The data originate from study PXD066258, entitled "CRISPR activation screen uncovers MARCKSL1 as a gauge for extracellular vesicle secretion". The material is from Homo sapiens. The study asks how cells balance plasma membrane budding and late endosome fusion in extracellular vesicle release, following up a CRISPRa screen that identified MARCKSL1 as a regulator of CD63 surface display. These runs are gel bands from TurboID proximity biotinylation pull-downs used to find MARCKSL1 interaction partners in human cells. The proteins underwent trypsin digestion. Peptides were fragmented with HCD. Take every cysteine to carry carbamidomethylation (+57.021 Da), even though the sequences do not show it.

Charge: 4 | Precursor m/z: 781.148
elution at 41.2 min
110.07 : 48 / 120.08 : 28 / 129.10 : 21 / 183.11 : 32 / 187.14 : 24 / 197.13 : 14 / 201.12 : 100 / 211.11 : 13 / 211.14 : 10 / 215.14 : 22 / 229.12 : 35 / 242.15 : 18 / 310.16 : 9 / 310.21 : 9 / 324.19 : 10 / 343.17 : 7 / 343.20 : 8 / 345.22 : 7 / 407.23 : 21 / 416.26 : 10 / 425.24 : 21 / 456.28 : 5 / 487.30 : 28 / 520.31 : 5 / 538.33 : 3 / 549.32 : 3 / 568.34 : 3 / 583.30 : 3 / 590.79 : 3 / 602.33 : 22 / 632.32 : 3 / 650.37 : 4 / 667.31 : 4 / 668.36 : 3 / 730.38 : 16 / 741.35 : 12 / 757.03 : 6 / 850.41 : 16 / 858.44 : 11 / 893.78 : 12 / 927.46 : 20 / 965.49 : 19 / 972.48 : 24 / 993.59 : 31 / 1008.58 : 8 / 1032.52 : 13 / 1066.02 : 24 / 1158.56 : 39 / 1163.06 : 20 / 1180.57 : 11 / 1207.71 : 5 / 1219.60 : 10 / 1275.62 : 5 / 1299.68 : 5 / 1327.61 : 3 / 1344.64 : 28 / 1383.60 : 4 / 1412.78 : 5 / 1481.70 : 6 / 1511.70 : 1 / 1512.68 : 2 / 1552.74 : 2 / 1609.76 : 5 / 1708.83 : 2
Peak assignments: y3 +LGR (345.22), y4 +A (416.26), y5 +A (487.30), y6 +D (602.33), y7 +Q (730.38), y8 +Q (858.44), y9 +N (972.48), y10 +W (1158.56), y11 +W (1344.64), y12 +H (1481.70), y12(2+) (741.35), y13 +A (1552.74), y14 +G (1609.76), y15 +V (1708.83), y19(2+) (1066.02), y21(2+) +GH (1163.06), y22(2+) +L (1219.60), y24(3+) +LQ (893.78), y25(3+) +T (927.46), b2 +EV (229.12), y11-NH3 (1327.61), b2-H2O (211.11), b3-H2O (324.19), b4-H2O (425.24), b5-H2O (538.33), a2 (201.12), LT-CO internal (187.14), LT-H2O internal (197.13), LT internal (215.14), LQ internal (242.15), TLQ internal (343.20), LTLQ internal (456.28), Imm-H (110.07), Imm-F (120.08)
Leading candidate: EVLTLQLGHFAGFVGAHWWNQQDAALGR
Match confidence: firm
Next best: -
PTMs: none; Formula: C144H209N41O38; Matched intensity: 70%; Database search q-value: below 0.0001; Protein: Protein misato homolog 1 (MSTO1, Q9BUK6); Position in protein: 7-34; Species: Homo sapiens; Stretches of unproven order: E1-V2, L5-Q6, G8-H9, F10-F13, L26-R28